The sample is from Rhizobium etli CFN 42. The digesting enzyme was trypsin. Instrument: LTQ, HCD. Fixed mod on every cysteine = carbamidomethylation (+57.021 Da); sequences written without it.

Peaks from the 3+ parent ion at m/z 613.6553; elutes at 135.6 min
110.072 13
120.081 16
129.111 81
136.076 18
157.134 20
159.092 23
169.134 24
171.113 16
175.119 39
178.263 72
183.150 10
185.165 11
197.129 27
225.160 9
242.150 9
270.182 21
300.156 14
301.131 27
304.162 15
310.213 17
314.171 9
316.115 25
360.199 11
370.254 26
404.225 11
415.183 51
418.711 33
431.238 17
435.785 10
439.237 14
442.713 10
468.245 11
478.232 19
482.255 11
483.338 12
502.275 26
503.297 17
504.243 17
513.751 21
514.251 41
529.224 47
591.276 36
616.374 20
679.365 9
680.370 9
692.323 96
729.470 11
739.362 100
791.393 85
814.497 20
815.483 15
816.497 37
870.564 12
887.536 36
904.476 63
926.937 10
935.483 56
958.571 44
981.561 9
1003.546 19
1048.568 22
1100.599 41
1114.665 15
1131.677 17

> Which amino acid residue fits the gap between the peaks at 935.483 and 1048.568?
Observed 113.085, residue mass 113.084, matched to leucine or isoleucine (L/I).

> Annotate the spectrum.
m/z 175.12: y1
m/z 304.16: y2
m/z 504.24: y4
m/z 591.28: y5
m/z 692.32: y6
m/z 791.39: y7
m/z 904.48: y8
m/z 1003.55: y9
m/z 502.28: y9++
m/z 1100.60: y10
m/z 301.13: b2
m/z 529.22: b4
m/z 739.36: b6
m/z 418.71: b7++
m/z 935.48: b8
m/z 468.25: b8++
m/z 1048.57: b9
m/z 169.13: internal PV-CO
m/z 197.13: internal PV
m/z 310.21: internal LPV
m/z 439.24: internal PMPL
m/z 110.07: Imm-H
m/z 136.08: Imm-Y

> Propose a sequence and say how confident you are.
* HYPMPLPVLVTSAEER, very strong